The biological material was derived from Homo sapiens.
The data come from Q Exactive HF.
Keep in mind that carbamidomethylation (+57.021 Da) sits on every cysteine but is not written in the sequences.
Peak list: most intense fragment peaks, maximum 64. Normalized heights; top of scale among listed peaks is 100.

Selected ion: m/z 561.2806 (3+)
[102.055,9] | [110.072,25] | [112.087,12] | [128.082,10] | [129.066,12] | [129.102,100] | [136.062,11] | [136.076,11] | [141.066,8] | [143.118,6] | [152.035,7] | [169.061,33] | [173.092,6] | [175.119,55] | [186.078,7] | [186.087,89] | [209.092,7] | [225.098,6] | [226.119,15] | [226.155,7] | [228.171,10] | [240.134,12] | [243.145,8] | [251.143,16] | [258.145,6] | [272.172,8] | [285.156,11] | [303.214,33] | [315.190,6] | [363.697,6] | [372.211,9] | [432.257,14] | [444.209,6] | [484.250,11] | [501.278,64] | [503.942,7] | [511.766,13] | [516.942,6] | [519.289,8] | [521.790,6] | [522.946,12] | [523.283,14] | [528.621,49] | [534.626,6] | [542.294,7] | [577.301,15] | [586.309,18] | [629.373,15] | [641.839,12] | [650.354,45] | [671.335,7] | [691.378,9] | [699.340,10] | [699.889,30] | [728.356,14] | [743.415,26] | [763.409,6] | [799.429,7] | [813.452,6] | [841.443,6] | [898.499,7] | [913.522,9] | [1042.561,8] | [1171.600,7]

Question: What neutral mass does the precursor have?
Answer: With 1.00728 as the proton mass, (m/z − 1.00728) × 3 = 1680.820 Da.

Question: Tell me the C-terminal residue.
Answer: R = arginine.

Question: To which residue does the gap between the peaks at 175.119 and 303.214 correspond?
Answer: Between the peaks lies a gap of 128.095, matching lysine (K), for which the residue mass is 128.095.

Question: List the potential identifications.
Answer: GQVKEEGINKS(+79.97)EKR
Confidence: 99%

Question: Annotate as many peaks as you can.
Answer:
| m/z | ion |
|---|---|
| 102.055 | Imm-E |
| 112.087 | Imm-R-NH3 |
| 169.061 | b_2-NH3 |
| 175.119 | y_1 |
| 186.087 | b_2 |
| 228.171 | VK internal |
| 240.134 | KE-H2O internal |
| 243.145 | NK internal |
| 251.143 | y_4-H3PO4^2 |
| 258.145 | KE internal |
| 285.156 | b_3 |
| 303.214 | y_2 |
| 315.190 | y_5-H3PO4^2 |
| 372.211 | y_6-H3PO4^2 |
| 432.257 | y_3 |
| 444.209 | KEEG internal |
| 501.278 | y_4-H3PO4 |
| 521.790 | y_9-H3PO4^2 |
| 528.621 | parent-H3PO4^3 |
| 542.294 | b_5 |
| 586.309 | y_10-H3PO4^2 |
| 629.373 | y_5-H3PO4 |
| 650.354 | y_11-H3PO4^2 |
| 671.335 | b_6 |
| 699.340 | y_11^2 |
| 699.889 | y_12-H3PO4^2 |
| 728.356 | b_7 |
| 743.415 | y_6-H3PO4 |
| 813.452 | a_8 |
| 841.443 | b_8 |
| 913.522 | y_8-H3PO4 |
| 1042.561 | y_9-H3PO4 |
| 1171.600 | y_10-H3PO4 |

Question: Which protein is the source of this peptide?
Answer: Poly [ADP-ribose] polymerase 1 (PARP1, P09874), residues 509 to 522.

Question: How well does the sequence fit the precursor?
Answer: Calculated m/z 561.2805 implies an error of +0.2 ppm.